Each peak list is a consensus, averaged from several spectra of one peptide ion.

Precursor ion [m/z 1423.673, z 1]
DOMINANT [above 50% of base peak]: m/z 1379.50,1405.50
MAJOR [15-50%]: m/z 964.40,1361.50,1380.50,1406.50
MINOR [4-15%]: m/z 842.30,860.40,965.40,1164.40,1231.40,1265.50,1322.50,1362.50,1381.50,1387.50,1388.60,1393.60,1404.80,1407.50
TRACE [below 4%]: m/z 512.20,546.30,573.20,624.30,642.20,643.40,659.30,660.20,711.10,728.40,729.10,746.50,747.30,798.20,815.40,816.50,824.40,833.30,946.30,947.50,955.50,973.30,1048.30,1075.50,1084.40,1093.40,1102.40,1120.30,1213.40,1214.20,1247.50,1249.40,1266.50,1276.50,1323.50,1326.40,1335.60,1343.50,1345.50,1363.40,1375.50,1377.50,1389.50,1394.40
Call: TGTAEMSSILEER, confident, 99%
Chemical formula: C57H98N16O24S | Explained intensity: 31% | Cleavages seen: 5 of 12 | Source protein: ATP synthase F(1) complex subunit alpha, mitochondrial (Atp5f1a, P15999) | Position in protein: 46-58 | Taxon: Rattus norvegicus | Order not shown by the fragments: T3-A4, S7-R13
Annotated peaks: 833.30 (y7); 964.40 (y8); 965.40 (y8 13C); 1093.40 (y9); 1102.40 (b11-H2O); 1265.50 (y11); 1266.50 (y11 13C); 1322.50 (y12); 1323.50 (y12 13C); 1405.50 (precursor-H2O)

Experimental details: The origin of the sample is Rattus norvegicus. Dissociation method: CID. Fragments were measured at unit resolution, so match them within 0.5 m/z.